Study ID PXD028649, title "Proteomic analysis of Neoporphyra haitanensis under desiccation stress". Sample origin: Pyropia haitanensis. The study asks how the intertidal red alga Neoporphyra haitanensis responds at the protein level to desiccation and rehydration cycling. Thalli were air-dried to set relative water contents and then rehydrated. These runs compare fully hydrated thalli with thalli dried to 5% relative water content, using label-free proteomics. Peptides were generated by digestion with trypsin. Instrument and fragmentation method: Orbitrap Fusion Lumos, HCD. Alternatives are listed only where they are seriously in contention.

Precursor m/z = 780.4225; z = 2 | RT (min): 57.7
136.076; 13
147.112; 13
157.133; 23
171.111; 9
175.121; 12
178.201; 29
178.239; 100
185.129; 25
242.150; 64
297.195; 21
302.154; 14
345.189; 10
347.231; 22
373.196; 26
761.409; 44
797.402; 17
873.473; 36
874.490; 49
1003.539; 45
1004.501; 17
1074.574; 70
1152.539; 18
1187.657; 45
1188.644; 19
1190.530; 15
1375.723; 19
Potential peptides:
1. ALGMLAELGDEISIK: confident
Modifications: none
Molecular formula: C68H118N16O23S
Mass error: +1.8 ppm
Observed mass: 1558.830 Da
Residues the ladder does not order: A1-L2, G9-I12, S13-I14
Marked peaks:
147.112 → y1+
347.231 → y3+
761.409 → y7+
874.490 → y8+
1003.539 → y9+
1074.574 → y10+
1187.657 → y11+
1375.723 → y13+
185.129 → b2+
242.150 → b3+
373.196 → b4+
157.133 → a2+
302.154 → int LGM